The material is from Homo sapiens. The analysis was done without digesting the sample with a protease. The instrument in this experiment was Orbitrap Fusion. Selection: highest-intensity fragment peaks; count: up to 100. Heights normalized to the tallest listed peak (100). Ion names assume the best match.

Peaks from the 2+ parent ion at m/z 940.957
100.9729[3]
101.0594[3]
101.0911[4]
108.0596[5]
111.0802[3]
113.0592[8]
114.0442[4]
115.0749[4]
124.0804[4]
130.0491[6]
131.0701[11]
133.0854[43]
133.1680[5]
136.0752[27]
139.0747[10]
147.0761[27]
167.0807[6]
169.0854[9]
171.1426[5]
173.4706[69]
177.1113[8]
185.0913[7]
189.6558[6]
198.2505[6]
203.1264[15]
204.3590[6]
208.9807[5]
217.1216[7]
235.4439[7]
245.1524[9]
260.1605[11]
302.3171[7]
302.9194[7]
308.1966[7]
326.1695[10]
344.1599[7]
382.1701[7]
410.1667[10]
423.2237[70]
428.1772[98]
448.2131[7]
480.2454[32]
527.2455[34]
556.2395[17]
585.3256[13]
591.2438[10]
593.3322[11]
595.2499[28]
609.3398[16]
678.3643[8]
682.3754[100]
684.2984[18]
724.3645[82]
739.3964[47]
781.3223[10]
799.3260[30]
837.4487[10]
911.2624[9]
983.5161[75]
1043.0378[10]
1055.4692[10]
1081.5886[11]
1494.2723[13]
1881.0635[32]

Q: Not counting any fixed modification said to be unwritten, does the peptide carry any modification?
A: Yes, record cyclisation to pyroglutamate on the N-terminus.

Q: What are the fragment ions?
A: 130.0491 (y1-NH3), 136.0752 (immonium Y), 147.0761 (y1), 260.1605 (y2), 308.1966 (int PPL), 326.1695 (int PLD), 344.1599 (a3), 423.2237 (int PPLD), 428.1772 (int PSGAD), 527.2455 (int PSGADV), 556.2395 (b5), 585.3256 (y5), 595.2499 (b6-H2O), 609.3398 (int PFGPPL), 682.3754 (y6), 684.2984 (b7), 739.3964 (y7), 799.3260 (b8), 983.5161 (y9)

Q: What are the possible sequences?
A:
1) [-17.0265]-QPYPSGADVPFGPPLDIQ (almost certain, 99%)

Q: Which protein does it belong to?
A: NPC intracellular cholesterol transporter 1 (NPC1, O15118), residues 421 to 438.

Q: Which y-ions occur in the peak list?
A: y1, y2, y5, y6, y7 and y9.